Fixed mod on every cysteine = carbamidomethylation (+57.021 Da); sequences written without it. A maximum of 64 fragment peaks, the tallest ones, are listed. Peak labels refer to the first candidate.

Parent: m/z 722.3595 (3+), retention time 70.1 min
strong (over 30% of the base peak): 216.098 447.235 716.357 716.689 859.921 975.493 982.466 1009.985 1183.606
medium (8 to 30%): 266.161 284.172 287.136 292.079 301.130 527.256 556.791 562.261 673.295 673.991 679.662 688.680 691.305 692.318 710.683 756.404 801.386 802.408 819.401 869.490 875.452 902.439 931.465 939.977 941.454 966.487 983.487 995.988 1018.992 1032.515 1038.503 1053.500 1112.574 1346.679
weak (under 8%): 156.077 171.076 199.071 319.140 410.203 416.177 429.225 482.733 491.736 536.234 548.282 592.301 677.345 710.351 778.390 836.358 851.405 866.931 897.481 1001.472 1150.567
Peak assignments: 284.172: y2+ | 447.235: y3+ | 562.261: y4+ | 691.305: y5+ | 819.401: y6+ | 410.203: y6++ | 982.466: y7+ | 491.736: y7++ | 1053.500: y8+ | 527.256: y8++ | 875.452: y14++ | 939.977: y15++ | 975.493: y16++ | 1032.515: y17++ | 688.680: y17+++ | 216.098: b2+ | 287.136: b3+ | 416.177: b4+ | 756.404: b7+ | 869.490: b8+ | 1112.574: b10+ | 556.791: b10++ | 1183.606: b11+ | 592.301: b11++ | 1346.679: b12+ | 802.408: b14++ | 859.921: b15++ | 941.454: b16++ | 1009.985: b17++ | 266.161: y2-H2O+ | 429.225: y3-H2O+ | 673.295: y5-H2O+ | 801.386: y6-H2O+ | 482.733: y7-H2O++ | 866.931: y14-NH3++ | 931.465: y15-NH3++ | 199.071: b2-NH3+ | 548.282: b10-NH3++ | 851.405: b15-NH3++ | 1001.472: b17-NH3++ | 716.357: p-H2O+++ | 716.689: p-NH3+++ | 301.130: internal YH | 536.234: internal YKED
Best candidate: TNAEIRAINEAYKEDYHK (secure)
Mods: none
Formula: C94H145N27O32
Calculated monoisotopic mass: 2164.0549 Da
Mass error: +0.8 ppm
Share of listed intensity explained: 80%
Backbone bonds with an ion: 14 of 17
Measured neutral mass: 2164.057 Da

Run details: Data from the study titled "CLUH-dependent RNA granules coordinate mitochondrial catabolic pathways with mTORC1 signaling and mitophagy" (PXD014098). Sample organism: Mus musculus. Protease used: trypsin. Instrument and fragmentation method: Q Exactive, HCD.